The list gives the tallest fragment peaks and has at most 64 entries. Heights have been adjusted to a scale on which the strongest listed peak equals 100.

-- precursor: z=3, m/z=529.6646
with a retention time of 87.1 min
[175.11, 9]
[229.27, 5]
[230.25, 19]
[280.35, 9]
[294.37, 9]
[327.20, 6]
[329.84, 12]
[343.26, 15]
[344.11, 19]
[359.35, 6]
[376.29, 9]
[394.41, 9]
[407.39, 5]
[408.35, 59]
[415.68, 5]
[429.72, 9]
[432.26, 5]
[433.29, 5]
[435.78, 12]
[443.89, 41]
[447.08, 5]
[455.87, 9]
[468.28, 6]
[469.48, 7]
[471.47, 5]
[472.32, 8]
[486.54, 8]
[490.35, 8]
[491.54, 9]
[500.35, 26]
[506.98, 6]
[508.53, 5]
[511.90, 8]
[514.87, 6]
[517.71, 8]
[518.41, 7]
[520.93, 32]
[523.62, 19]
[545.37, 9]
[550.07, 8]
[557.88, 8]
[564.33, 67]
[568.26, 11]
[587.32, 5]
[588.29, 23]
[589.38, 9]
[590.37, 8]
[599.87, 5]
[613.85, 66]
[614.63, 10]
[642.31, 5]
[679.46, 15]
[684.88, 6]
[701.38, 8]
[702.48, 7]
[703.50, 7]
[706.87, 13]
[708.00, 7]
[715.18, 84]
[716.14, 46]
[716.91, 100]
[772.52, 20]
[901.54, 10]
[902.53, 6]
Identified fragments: 175.11 is y1 +R, 588.29 is y5, 701.38 is y6 +I, 772.52 is y7 +A, 901.54 is y8 +E, 587.32 is b1 +(+229.16)-K(+229.16), 294.37 is b1++, 408.35 is b3++ +VE, 443.89 is b4++ +A, 500.35 is b5++ +I, 564.33 is b7++ +GA, 613.85 is b8++ +V, 706.87 is b9++ +W, 344.11 is b2++ or y2-NH3, 589.38 is y5 isotope, 902.53 is y8 isotope
Top hit: (+229.16)-K(+229.16)VEAIGAVWR
Chance of being right: 0.99
Modifications: a TMT 6/10/11-plex tag on the N-terminus and a TMT 6/10/11-plex tag on K1
Formula: C68[13C]8H125N17[15N]2O17
Error: +0.6 ppm
Bond coverage: 8 of 9
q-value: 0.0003
Protein's organism: Paratrimastix pyriformis

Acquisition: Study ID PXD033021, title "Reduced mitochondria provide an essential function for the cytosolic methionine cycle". Source species: Paratrimastix pyriformis. Conditions of this sample: material: cells; tmt channels: differential centrifugation subcellular fractions (LOPIT). Enzyme used for proteolysis: trypsin. The fragmentation method was CID, and the measurements were made on Orbitrap Fusion. Expect fragment mass errors of up to 0.5 m/z.